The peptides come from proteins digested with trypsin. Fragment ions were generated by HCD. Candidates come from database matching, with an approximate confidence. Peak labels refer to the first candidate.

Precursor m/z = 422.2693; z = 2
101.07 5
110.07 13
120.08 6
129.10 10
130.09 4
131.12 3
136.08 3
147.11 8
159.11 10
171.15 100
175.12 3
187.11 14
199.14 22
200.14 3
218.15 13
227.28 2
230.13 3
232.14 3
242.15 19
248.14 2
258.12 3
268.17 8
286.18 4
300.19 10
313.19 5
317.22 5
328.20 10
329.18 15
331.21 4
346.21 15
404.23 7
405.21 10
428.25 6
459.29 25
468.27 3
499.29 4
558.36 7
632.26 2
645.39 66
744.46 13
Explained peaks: 147.11 is y(1), 218.15 is y(2), 346.21 is y(3), 459.29 is y(4), 558.36 is y(5), 645.39 is y(6), 744.46 is y(7), 199.14 is b(2), 286.18 is b(3), 129.10 is y(1)-H2O, 130.09 is y(1)-NH3, 200.14 is y(2)-H2O, 328.20 is y(3)-H2O, 329.18 is y(3)-NH3, 268.17 is b(3)-H2O, 171.15 is a(2), 159.11 is int(VS-CO), 187.11 is int(VS), 242.15 is int(LQ), 300.19 is int(SVL), 313.19 is int(LQA), 428.25 is int(SVLQ), 101.07 is imm(Q)
Top hit: VVSVLQAK, 99%
Mods: none | Chemical formula: C38H70N10O11 | Calculated mass: 842.5226 Da | Explained intensity: 84% | Cleavages seen: 7 of 7 | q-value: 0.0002 | Neutral mass: 842.524 Da | Peptide ends: one end was not made by the enzyme | Order taken from the database: none